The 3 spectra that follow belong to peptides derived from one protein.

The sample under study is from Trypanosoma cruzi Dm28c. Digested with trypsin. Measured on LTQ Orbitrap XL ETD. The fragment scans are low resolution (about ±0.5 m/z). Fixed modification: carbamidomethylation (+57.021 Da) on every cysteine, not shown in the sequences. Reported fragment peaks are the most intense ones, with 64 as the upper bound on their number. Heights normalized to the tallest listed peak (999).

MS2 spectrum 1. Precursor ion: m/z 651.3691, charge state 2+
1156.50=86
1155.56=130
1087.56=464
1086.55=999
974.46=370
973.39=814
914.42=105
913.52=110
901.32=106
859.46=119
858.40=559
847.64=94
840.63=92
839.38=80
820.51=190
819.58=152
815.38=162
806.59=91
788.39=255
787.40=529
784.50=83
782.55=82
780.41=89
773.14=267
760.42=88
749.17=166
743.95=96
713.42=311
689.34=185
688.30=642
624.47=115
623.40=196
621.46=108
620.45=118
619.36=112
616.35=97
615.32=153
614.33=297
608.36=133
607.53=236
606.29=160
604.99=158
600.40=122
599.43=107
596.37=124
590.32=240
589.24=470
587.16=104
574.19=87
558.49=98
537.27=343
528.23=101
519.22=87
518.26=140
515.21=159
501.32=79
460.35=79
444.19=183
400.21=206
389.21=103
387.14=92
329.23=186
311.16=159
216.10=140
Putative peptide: SKLDAVVAEIEK
Posterior probability: 99%
Ions assigned:
1156.50=86 "b11 M+1"
1155.56=130 "b11"
1087.56=464 "y10 M+1"
1086.55=999 "y10"
974.46=370 "y9 M+1"
973.39=814 "y9"
914.42=105 "unknown"
913.52=110 "b9"
901.32=106 "unknown"
859.46=119 "y8 M+1"
858.40=559 "y8"
847.64=94 "unknown"
840.63=92 "unknown"
839.38=80 "unknown"
820.51=190 "unknown"
819.58=152 "unknown"
815.38=162 "unknown"
806.59=91 "unknown"
788.39=255 "y7 M+1"
787.40=529 "y7"
784.50=83 "b8"
782.55=82 "unknown"
780.41=89 "unknown"
773.14=267 "unknown"
760.42=88 "unknown"
749.17=166 "unknown"
743.95=96 "unknown"
713.42=311 "b7"
689.34=185 "y6 M+1"
688.30=642 "y6"
624.47=115 "unknown"
623.40=196 "unknown"
621.46=108 "unknown"
620.45=118 "unknown"
619.36=112 "unknown"
616.35=97 "unknown"
615.32=153 "b6 M+1"
614.33=297 "b6"
608.36=133 "unknown"
607.53=236 "unknown"
606.29=160 "unknown"
604.99=158 "unknown"
600.40=122 "unknown"
599.43=107 "unknown"
596.37=124 "b6-H2O"
590.32=240 "y5 M+1"
589.24=470 "y5"
587.16=104 "unknown"
574.19=87 "unknown"
558.49=98 "unknown"
537.27=343 "unknown"
528.23=101 "unknown"
519.22=87 "unknown"
518.26=140 "y4"
515.21=159 "b5"
501.32=79 "y4-NH3"
460.35=79 "unknown"
444.19=183 "b4"
400.21=206 "unknown"
389.21=103 "y3"
387.14=92 "unknown"
329.23=186 "b3"
311.16=159 "b3-H2O"
216.10=140 "b2"

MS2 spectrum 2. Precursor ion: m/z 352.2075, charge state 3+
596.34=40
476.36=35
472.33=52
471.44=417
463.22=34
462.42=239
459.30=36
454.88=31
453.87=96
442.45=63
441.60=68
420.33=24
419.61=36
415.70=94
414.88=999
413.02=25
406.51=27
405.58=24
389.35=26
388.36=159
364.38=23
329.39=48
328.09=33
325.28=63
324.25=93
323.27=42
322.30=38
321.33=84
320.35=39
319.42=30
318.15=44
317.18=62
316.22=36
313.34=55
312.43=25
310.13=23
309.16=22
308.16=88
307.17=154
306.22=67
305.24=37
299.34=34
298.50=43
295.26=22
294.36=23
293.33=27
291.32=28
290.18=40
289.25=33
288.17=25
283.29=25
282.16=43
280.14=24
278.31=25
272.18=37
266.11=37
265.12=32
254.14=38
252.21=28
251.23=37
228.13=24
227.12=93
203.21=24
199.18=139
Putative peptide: ILTMHQAIK
Posterior probability: 98%
Ions assigned:
596.34=40 "unknown"
476.36=35 "unknown"
472.33=52 "unknown"
471.44=417 "y8++"
463.22=34 "unknown"
462.42=239 "y8-H2O++"
459.30=36 "unknown"
454.88=31 "unknown"
453.87=96 "unknown"
442.45=63 "unknown"
441.60=68 "unknown"
420.33=24 "unknown"
419.61=36 "unknown"
415.70=94 "unknown"
414.88=999 "y7++"
413.02=25 "unknown"
406.51=27 "unknown"
405.58=24 "unknown"
389.35=26 "unknown"
388.36=159 "unknown"
364.38=23 "unknown"
329.39=48 "unknown"
328.09=33 "unknown"
325.28=63 "unknown"
324.25=93 "unknown"
323.27=42 "unknown"
322.30=38 "unknown"
321.33=84 "unknown"
320.35=39 "unknown"
319.42=30 "unknown"
318.15=44 "unknown"
317.18=62 "unknown"
316.22=36 "unknown"
313.34=55 "unknown"
312.43=25 "unknown"
310.13=23 "unknown"
309.16=22 "unknown"
308.16=88 "unknown"
307.17=154 "unknown"
306.22=67 "unknown"
305.24=37 "unknown"
299.34=34 "unknown"
298.50=43 "unknown"
295.26=22 "unknown"
294.36=23 "unknown"
293.33=27 "unknown"
291.32=28 "unknown"
290.18=40 "unknown"
289.25=33 "unknown"
288.17=25 "unknown"
283.29=25 "unknown"
282.16=43 "unknown"
280.14=24 "unknown"
278.31=25 "unknown"
272.18=37 "unknown"
266.11=37 "unknown"
265.12=32 "unknown"
254.14=38 "unknown"
252.21=28 "unknown"
251.23=37 "unknown"
228.13=24 "unknown"
227.12=93 "b2"
203.21=24 "unknown"
199.18=139 "a2"

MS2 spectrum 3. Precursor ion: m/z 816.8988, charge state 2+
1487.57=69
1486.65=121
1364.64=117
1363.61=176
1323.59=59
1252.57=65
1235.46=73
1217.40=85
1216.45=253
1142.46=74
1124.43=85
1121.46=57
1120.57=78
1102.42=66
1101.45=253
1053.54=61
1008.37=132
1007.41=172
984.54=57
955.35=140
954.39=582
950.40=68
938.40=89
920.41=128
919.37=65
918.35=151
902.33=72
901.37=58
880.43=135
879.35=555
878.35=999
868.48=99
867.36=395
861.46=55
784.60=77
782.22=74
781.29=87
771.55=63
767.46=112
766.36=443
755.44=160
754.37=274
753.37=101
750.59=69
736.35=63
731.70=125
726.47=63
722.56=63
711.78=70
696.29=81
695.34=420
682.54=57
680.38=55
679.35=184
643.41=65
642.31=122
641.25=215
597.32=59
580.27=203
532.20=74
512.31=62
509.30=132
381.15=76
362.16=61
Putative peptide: AVVFDFSTADAQAYK
Posterior probability: 99%
Ions assigned:
1487.57=69 "b14 M+1"
1486.65=121 "b14"
1364.64=117 "y12 M+1"
1363.61=176 "y12"
1323.59=59 "b13"
1252.57=65 "b12"
1235.46=73 "b12-NH3"
1217.40=85 "y11 M+1"
1216.45=253 "y11"
1142.46=74 "unknown"
1124.43=85 "b11"
1121.46=57 "unknown"
1120.57=78 "unknown"
1102.42=66 "y10 M+1"
1101.45=253 "y10"
1053.54=61 "b10"
1008.37=132 "unknown"
1007.41=172 "unknown"
984.54=57 "unknown"
955.35=140 "y9 M+1"
954.39=582 "y9"
950.40=68 "unknown"
938.40=89 "b9"
920.41=128 "b9-H2O"
919.37=65 "unknown"
918.35=151 "unknown"
902.33=72 "unknown"
901.37=58 "unknown"
880.43=135 "unknown"
879.35=555 "unknown"
878.35=999 "unknown"
868.48=99 "y8 M+1"
867.36=395 "y8"
861.46=55 "unknown"
784.60=77 "unknown"
782.22=74 "unknown"
781.29=87 "y14++"
771.55=63 "unknown"
767.46=112 "y7 M+1"
766.36=443 "y7"
755.44=160 "unknown"
754.37=274 "unknown"
753.37=101 "unknown"
750.59=69 "unknown"
736.35=63 "unknown"
731.70=125 "y13++"
726.47=63 "unknown"
722.56=63 "unknown"
711.78=70 "unknown"
696.29=81 "y6 M+1"
695.34=420 "y6"
682.54=57 "unknown"
680.38=55 "b6 M+1"
679.35=184 "b6"
643.41=65 "unknown"
642.31=122 "unknown"
641.25=215 "unknown"
597.32=59 "unknown"
580.27=203 "y5"
532.20=74 "b5"
512.31=62 "unknown"
509.30=132 "y4"
381.15=76 "y3"
362.16=61 "unknown"

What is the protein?
Short-chain dehydrogenase (TCDM_14510, V5B6S6).

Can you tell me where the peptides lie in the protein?
SKLDAVVAEIEK (80-91), AVVFDFSTADAQAYK (98-112), ILTMHQAIK (293-301).

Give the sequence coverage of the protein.
12% of the sequence (36 out of 310 residues).